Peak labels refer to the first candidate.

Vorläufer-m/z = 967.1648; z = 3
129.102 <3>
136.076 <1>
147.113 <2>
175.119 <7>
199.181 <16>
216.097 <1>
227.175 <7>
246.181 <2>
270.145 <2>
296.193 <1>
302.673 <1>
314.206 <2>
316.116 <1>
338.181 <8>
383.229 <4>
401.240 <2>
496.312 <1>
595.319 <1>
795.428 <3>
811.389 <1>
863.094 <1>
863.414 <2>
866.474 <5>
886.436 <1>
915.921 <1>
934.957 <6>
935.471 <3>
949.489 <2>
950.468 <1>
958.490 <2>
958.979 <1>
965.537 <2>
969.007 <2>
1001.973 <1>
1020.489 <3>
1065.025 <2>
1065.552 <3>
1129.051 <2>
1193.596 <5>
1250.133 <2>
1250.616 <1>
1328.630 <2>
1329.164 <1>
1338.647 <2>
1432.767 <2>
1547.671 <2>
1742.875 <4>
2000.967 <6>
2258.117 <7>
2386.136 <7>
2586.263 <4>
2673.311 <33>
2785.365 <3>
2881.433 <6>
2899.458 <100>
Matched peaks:
* 175.119 = y(1)
* 338.181 = y(2)
* 595.319 = y(4)
* 795.428 = y(6)
* 866.474 = y(7)
* 965.537 = y(8)
* 1742.875 = y(15)
* 2000.967 = y(17)
* 1065.025 = y(18) 2+
* 1129.051 = y(19) 2+
* 2386.136 = y(20)
* 1193.596 = y(20) 2+
* 1250.133 = y(21) 2+
* 2586.263 = y(22)
* 2673.311 = y(23)
* 227.175 = b(2)
* 314.206 = b(3)
* 401.240 = b(4)
* 886.436 = b(16) 2+
* 1328.630 = y(23)-NH3 2+
* 296.193 = b(3)-H2O
* 383.229 = b(4)-H2O
* 496.312 = b(5)-H2O
* 958.979 = b(17)-H2O 2+
* 199.181 = a(2)
* 2899.458 = p
* 136.076 = immonium Y
Top candidate: IISSIEQKEESRGNEAYVASIKEYR [99%]
Molecular formula: C125H203N35O44; Calculated monoisotopic mass: 2898.4723 Da; Mass error: +0.1 ppm; Share of listed intensity explained: 78%

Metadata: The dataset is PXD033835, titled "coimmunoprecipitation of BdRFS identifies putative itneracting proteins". Sample organism: Brachypodium distachyon. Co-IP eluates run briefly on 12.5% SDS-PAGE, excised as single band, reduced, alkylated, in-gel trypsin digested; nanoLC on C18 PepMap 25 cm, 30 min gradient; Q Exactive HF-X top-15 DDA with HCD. The sample: material: leaf; health: healthy; extract: co-immunoprecipitation eluate, in-gel trypsin digest. The protease here was trypsin. Note that fragments of known charge are reported as if singly charged.